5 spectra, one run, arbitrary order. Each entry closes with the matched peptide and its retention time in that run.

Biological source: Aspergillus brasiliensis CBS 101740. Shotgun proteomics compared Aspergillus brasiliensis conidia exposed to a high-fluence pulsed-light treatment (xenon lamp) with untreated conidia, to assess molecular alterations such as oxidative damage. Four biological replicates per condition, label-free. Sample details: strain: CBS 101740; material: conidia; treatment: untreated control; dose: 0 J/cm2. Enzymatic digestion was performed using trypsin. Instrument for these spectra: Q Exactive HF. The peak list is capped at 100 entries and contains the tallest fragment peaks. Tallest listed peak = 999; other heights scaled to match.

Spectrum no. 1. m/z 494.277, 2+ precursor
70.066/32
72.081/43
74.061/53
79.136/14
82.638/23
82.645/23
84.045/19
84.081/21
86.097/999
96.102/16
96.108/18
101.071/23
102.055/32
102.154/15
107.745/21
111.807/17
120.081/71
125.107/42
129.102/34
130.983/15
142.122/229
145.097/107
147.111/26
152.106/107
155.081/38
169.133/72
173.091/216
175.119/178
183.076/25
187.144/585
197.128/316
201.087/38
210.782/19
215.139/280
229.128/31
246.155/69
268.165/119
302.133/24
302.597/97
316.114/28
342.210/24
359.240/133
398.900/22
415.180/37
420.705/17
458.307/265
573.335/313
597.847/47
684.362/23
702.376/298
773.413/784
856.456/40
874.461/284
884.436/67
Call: LTAEDVIAR - 0.99
What each peak is:
72.08  imm. V
74.06  imm. T
84.05  imm. E-H2O
86.10  imm. L/I
102.06  imm. E
145.10  internal TA-CO
155.08  internal TA-H2O
173.09  internal TA
175.12  y1
183.08  internal AE-H2O
187.14  a2
197.13  b2-H2O
201.09  internal AE
215.14  b2
229.13  y2-NH3
246.16  y2
268.17  b3-H2O
302.13  internal TAE
316.11  internal AED
342.21  y3-NH3
359.24  y3
415.18  internal AEDV
458.31  y4
573.34  y5
684.36  y6-H2O
702.38  y6
773.41  y7
856.46  y8-H2O
874.46  y8
RT: 39.6 min

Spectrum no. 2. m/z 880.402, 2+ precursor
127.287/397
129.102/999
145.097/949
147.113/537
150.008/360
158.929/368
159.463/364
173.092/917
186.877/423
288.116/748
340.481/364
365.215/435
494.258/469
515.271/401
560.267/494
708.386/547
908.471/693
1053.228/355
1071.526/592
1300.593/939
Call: TADTANDYEATLEAFK - 0.99
What each peak is:
129.10  y1-H2O
145.10  a2
147.11  y1
173.09  b2
288.12  b3
365.22  y3
494.26  y4
708.39  y6
908.47  y8
1071.53  y9
1300.59  y11
RT: 64.0 min

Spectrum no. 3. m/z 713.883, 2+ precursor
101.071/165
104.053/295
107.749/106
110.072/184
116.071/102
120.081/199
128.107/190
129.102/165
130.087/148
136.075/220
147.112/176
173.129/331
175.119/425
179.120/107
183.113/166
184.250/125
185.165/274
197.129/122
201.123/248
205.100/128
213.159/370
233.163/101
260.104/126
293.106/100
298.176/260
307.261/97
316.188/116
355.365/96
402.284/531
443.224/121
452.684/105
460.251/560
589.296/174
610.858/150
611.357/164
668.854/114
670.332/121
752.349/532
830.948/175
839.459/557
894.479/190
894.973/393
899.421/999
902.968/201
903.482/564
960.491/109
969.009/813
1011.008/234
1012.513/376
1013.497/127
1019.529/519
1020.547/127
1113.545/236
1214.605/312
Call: VLTTLFYEPSTR - 0.99
What each peak is:
120.08  imm. F
136.08  imm. Y
175.12  y1
185.17  a2
213.16  b2
298.18  internal LTT-H2O
316.19  internal LTT
443.22  y4-NH3
460.25  y4
589.30  y5
752.35  y6
899.42  y7
1012.51  y8
1113.55  y9
1214.61  y10
RT: 61.3 min

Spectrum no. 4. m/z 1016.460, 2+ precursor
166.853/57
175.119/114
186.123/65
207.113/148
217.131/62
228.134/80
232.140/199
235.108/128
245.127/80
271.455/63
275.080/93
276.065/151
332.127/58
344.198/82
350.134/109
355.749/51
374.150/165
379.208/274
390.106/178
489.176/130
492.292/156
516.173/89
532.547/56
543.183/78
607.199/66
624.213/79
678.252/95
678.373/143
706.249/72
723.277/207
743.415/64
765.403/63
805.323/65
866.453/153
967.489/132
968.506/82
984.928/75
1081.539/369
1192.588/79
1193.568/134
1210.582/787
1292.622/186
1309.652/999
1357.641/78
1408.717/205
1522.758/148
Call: AYDC(+57.02)NVVENTTSWLFGR - 0.90
What each peak is:
175.12  y1
207.11  a2
232.14  y2
235.11  b2
275.08  internal C(+57.02)N
276.07  internal DC(+57.02)
332.13  b3-H2O
350.13  b3
374.15  internal C(+57.02)NV
379.21  y3
390.11  internal DC(+57.02)N
489.18  internal DC(+57.02)NV
492.29  y4
624.21  b5
678.37  y5
706.25  b6-NH3
723.28  b6
765.40  y6
805.32  b7-NH3
866.45  y7
1081.54  y9
1193.57  y10-NH3
1210.58  y10
1292.62  y11-NH3
1309.65  y11
1408.72  y12
1522.76  y13
RT: 83.1 min

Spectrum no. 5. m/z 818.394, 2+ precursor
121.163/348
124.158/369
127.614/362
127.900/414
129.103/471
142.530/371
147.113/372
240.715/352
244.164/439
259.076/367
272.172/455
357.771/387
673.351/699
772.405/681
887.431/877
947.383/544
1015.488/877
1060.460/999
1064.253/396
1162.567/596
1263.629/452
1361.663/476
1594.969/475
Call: STSPTFQDVWSQPR - 0.99
What each peak is:
272.17  y2
673.35  y5
772.41  y6
887.43  y7
1015.49  y8
1162.57  y9
1263.63  y10
RT: 54.7 min